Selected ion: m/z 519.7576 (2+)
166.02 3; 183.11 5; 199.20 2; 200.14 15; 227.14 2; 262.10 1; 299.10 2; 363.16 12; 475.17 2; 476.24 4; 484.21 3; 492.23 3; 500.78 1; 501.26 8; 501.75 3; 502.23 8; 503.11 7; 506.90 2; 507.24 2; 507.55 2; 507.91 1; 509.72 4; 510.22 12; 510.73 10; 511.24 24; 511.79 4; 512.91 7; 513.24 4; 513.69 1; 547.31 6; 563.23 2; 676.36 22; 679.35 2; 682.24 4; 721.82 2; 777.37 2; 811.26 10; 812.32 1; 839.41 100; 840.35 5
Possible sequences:
* AQYEAITDK - high, 99%
PTMs: none
Elemental formula: C45H71N11O17
Monoisotopic mass: 1037.5029 Da
Backbone bonds with an ion: 5 of 8
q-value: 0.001
Neutral mass: 1037.501 Da
Residues the ladder does not order: Y3-E4, I6-T7, D8-K9
Explained peaks:
b2-NH3: 183.11
b2: 200.14
y2: 262.10
y3 or b3: 363.16
b4-NH3: 475.17
y4: 476.24
y8^2+: 484.21
b4: 492.23
precursor-H2O^2+: 510.73
y5: 547.31
b5: 563.23
y6 or b6: 676.36
b7: 777.37
y7: 839.41
y7 isotope: 840.35

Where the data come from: Digestion: trypsin. Fragment masses are of low resolution, good to about 0.5 m/z.